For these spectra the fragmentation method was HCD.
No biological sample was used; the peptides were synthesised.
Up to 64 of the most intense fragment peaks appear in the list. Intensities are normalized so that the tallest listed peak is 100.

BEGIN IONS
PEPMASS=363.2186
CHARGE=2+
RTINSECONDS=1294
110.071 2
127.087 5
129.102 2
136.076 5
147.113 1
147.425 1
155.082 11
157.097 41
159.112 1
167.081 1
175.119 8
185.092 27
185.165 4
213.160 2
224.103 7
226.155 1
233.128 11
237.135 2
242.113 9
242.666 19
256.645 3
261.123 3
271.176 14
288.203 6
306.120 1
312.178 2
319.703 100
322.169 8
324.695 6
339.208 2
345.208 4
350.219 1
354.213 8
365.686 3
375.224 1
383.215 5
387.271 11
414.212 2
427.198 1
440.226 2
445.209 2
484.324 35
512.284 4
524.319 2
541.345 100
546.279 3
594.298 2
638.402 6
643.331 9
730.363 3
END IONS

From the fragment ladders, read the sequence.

Precursor record: m/z 363.2186 | charge 2+ | neutral mass 724.423 Da.

y ladder, starting at 19.018 for water plus a proton, read from the C-terminus:
y1 175.119: +156.101 = R
y2 288.203: +113.084 = L/I
y3 387.271: +99.068 = V
y4 484.324: +97.053 = P
y5 541.345: +57.021 = G
y6 638.402: +97.057 = P
From the last y ion to the intact peptide (MH+): 87.03 = S

b ladder as read from the N-terminus, with a proton (1.007) as the base:
b2 185.092: +184.085 = a gap that could be P + S
b3 242.113: +57.021 = G

Record: peptide SPGPVLR, matched; mass 724.423 Da, calculated. Telling L from I takes more than these masses.

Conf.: 0.99
Annotated peaks: y5 at 541.345; y6^2 at 319.703; a2 at 157.097; y4 at 484.324; b2 at 185.092; y4^2 at 242.666; y5^2 at 271.176; y3 at 387.271; int PG at 155.082; b3 at 242.113; y1 at 175.119; precursor-H2O^2 at 354.213; b3-H2O at 224.103; y2 at 288.203; y6 at 638.402; int PG-CO at 127.087; int VL-CO at 185.165; y5-NH3 at 524.319; int VL at 213.160; b2-H2O at 167.081